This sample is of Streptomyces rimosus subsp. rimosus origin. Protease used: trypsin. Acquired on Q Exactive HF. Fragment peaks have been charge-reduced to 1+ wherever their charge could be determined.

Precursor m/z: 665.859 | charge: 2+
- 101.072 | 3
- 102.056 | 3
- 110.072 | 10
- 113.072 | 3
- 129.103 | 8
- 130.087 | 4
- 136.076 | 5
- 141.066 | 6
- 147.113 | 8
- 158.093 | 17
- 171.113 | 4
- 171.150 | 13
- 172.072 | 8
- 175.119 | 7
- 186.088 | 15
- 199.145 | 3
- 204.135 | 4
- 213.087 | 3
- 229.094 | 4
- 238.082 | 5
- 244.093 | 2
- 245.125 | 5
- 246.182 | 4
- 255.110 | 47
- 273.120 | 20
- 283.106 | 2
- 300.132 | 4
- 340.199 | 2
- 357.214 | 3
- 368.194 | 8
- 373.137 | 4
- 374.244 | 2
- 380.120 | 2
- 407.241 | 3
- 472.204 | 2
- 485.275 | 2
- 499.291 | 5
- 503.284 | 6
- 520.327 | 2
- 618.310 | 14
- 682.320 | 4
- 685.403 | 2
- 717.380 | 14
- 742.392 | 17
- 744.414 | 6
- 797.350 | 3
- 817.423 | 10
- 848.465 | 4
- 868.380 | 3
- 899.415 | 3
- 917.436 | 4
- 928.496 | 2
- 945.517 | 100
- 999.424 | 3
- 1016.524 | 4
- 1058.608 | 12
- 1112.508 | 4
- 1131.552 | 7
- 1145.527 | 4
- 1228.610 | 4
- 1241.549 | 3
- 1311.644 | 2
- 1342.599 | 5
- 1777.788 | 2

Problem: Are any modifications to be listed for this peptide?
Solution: None to report.

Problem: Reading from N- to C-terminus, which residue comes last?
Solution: Lysine, written K.

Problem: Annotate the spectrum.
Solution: {"y1 +K": 147.11, "y2 +G": 204.14, "y6": 685.40, "y7 +Y": 848.47, "y8 +P": 945.52, "y9 +I": 1058.61, "b2 +NG": 172.07, "b3 +T": 273.12, "y1-H2O": 129.10, "y1-NH3": 130.09, "y8-NH3": 928.50, "b3-H2O": 255.11, "b4-H2O": 368.19, "a3": 245.13, "internal-PD": 213.09, "internal-PYLRPD": 742.39, "immonium Y": 136.08}

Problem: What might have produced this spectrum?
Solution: NGTIPYLRPDGK
Match confidence: firm, 99%

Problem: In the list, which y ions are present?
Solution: y1, y2, y6, y7, y8 and y9.

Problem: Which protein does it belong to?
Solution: S-adenosylmethionine synthase (metK, A0ABY3ZBU8), residues 165 to 176.

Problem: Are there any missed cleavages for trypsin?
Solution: None.

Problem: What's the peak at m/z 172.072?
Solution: At m/z 172.072 the ion is b2, which denotes the first 2 residues (NG), charge 1+.